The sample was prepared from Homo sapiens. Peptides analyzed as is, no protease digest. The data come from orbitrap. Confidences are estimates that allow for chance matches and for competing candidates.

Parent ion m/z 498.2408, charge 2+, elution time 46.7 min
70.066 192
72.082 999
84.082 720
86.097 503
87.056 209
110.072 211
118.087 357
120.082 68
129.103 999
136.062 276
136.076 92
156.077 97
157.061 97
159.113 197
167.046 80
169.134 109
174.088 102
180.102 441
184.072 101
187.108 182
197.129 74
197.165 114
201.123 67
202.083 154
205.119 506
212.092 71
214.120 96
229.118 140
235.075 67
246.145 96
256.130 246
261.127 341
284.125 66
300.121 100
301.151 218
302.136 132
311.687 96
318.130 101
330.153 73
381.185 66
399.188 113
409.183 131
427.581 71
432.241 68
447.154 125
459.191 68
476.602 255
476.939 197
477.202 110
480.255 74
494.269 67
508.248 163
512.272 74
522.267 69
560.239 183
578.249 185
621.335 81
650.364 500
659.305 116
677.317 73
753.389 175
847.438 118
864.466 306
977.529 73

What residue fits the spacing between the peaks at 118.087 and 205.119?
The peaks are 87.032 apart, matching serine (S) with residue mass 87.032.

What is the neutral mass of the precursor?
Neutral mass = 2 × (m/z − 1.00728) = 994.467 Da.

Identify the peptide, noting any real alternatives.
LM[+15.9949]SETVNSV
Posterior probability: 0.99

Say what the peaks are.
- 72.082: immonium V
- 86.097: immonium L/I
- 87.056: immonium N
- 118.087: y1
- 187.108: y2-H2O
- 197.129: b2-CH4SO
- 205.119: y2
- 261.127: b2
- 300.121: internal-SET-H2O
- 301.151: y3-H2O
- 302.136: y3-NH3
- 318.130: internal-SET
- 330.153: b3-H2O
- 459.191: b4-H2O
- 477.202: b4
- 560.239: b5-H2O
- 578.249: b5
- 659.305: b6-H2O
- 677.317: b6